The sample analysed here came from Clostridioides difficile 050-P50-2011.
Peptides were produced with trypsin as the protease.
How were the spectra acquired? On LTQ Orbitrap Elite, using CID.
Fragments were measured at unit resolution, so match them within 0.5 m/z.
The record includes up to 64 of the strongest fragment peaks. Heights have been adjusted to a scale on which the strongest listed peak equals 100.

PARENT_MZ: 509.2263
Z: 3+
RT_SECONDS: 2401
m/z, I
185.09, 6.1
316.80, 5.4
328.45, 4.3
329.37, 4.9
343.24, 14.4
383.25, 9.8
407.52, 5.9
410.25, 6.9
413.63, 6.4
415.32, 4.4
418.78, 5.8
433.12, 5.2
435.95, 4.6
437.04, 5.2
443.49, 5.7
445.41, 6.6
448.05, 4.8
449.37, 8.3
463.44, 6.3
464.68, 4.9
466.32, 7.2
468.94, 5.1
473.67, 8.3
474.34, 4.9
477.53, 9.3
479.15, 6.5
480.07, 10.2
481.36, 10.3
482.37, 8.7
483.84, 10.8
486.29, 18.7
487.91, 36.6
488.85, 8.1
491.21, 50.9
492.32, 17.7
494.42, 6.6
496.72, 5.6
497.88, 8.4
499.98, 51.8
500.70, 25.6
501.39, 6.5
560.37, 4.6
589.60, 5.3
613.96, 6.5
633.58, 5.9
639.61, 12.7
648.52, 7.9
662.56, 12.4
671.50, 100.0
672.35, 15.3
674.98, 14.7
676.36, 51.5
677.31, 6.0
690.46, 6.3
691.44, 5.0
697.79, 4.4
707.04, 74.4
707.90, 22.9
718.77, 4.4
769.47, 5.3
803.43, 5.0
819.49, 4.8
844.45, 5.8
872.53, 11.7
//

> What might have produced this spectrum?
- IADM[Oxidation]IM[Oxidation]EGFDHSK 98%

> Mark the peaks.
y4 (486.29), y7 (819.49), y8^2+ (483.84), y10^2+ (613.96), y11^2+ (671.50), y12^2+ (707.04), b2 (185.09), b5 (560.37)

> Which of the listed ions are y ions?
y4, y7, y8, y10, y11 and y12.